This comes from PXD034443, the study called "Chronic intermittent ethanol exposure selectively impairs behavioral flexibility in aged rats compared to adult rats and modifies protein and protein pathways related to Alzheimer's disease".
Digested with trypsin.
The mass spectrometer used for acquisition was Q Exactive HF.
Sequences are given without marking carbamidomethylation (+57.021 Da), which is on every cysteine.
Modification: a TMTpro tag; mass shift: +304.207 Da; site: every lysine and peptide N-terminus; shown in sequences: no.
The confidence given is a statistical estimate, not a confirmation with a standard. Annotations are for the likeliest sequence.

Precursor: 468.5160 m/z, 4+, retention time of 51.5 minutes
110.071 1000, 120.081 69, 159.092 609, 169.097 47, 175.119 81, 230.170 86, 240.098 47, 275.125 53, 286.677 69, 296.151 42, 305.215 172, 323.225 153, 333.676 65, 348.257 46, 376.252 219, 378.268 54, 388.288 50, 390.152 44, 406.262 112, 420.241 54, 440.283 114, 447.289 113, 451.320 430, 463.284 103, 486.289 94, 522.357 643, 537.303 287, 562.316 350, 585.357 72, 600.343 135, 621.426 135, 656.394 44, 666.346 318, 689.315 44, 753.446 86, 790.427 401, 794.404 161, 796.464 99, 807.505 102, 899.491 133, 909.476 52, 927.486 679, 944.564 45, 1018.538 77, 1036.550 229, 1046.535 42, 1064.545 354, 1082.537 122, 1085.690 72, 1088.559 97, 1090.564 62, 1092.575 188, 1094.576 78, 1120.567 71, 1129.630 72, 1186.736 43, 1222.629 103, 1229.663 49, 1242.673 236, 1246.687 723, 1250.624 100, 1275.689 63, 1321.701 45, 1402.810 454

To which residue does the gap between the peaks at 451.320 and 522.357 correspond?
The spacing of 71.037 matches alanine (A), whose residue mass is 71.037.

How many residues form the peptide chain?
It has 11 residues.

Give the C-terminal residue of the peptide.
K, that is, lysine.

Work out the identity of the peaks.
451.320 is y1 +K, 522.357 is y2 +A, 621.426 is y3 +V, 807.505 is y4 +W, 944.564 is y5 +H, 376.252 is b1 +A, 447.289 is b2 +A, 562.316 is b3 +D, 790.427 is b5 +LD, 927.486 is b6 +H, 1064.545 is b7 +H, 1250.624 is b8 +W, 909.476 is b6-18, 1046.535 is b7-18, 666.346 is b9-18(2+), 348.257 is a1, 899.491 is a6, 1036.550 is a7, 1222.629 is a8, 275.125 is internal HH, 390.152 is internal DHH, 110.071 is immonium H, 159.092 is immonium W, 305.215 is cleaved tag

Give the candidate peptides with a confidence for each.
- AADLDHHWVAK [99%]

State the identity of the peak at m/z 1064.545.
m/z 1064.545 corresponds to b7, i.e. the first 7 residues (AADLDHH), charge 1+.